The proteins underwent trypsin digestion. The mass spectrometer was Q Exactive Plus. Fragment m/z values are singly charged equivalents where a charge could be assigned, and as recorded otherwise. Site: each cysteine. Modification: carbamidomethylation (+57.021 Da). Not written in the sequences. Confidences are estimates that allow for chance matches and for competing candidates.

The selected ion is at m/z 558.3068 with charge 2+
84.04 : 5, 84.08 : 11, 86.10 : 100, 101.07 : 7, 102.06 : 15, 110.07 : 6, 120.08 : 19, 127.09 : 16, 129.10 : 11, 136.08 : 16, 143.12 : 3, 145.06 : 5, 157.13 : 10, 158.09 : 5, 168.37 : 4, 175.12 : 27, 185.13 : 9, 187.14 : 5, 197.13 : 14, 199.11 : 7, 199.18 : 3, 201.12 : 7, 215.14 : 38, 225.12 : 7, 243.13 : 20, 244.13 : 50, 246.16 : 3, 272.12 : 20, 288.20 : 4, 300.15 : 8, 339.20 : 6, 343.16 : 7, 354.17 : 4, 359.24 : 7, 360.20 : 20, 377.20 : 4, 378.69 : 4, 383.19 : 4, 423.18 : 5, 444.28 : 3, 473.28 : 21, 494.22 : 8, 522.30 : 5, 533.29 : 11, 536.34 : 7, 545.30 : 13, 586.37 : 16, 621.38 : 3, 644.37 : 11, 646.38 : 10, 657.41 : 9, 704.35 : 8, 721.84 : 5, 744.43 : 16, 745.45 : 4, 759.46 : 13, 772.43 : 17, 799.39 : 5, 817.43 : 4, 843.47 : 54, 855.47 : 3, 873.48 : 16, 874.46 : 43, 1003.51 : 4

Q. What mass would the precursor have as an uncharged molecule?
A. 1114.599 Da, the result of (m/z minus 1.00728) times 2.

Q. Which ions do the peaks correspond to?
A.
m/z 84.04: imm(E-H2O)
m/z 86.10: imm(L/I)
m/z 101.07: imm(Q)
m/z 102.06: a1+
m/z 158.09: y1-NH3+
m/z 175.12: y1+
m/z 215.14: a2+
m/z 225.12: b2-H2O+
m/z 243.13: b2+
m/z 354.17: b3-H2O+
m/z 360.20: y3+
m/z 473.28: y4+
m/z 586.37: y5+
m/z 657.41: y6+
m/z 744.43: y7+
m/z 855.47: y8-H2O+
m/z 873.48: y8+

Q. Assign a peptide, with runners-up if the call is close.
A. {"ELESALLGQR": 0.99}

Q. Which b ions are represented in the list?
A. b2.

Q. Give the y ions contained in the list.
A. y1, y3, y4, y5, y6, y7 and y8.